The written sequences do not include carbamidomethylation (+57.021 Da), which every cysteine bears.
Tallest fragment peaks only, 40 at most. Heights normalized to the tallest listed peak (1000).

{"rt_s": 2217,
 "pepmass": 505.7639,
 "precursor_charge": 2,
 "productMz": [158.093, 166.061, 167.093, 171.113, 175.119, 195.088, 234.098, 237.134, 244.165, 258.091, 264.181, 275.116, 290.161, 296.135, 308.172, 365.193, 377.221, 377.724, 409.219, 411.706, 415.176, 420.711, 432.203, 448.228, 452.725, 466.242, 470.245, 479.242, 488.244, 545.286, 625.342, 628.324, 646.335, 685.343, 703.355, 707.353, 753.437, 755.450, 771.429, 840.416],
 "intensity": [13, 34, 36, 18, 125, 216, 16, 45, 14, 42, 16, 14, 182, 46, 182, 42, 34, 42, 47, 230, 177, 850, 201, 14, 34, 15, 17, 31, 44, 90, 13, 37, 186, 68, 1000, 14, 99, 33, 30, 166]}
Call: AVHGTLPCR (confidence 0.99)
Modified residues: only the fixed ones
Mass error: +0.5 ppm
Backbone bonds with an ion: 7 of 8
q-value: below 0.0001
From protein: Peptidase, M20/M25/M40 family (SPO2597, Q5LQ96)
Residues: 142-150
Protein's organism: Ruegeria pomeroyi
Observed mass: 1009.513 Da
Peak labels:
- 175.119: y1
- 432.203: y3
- 545.286: y4
- 646.335: y5
- 703.355: y6
- 840.416: y7
- 420.711: y7(2+)
- 470.245: y8(2+)
- 171.113: b2
- 308.172: b3
- 365.193: b4
- 466.242: b5
- 158.093: y1-17
- 415.176: y3-17
- 628.324: y5-18
- 685.343: y6-18
- 411.706: y7-18(2+)
- 448.228: b5-18
- 167.093: int. HG-28
- 195.088: int. HG
- 237.134: int. VH
- 258.091: int. PC
- 296.135: int. HGT
- 409.219: int. HGTL

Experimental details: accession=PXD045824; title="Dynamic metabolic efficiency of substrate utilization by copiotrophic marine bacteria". Organisms in this study: Alteromonas macleodii and Ruegeria pomeroyi DSS-3. Recorded for this sample: strain: DSS-3; material: cells; medium: acetate. The protease here was trypsin. The instrument used was Orbitrap Fusion.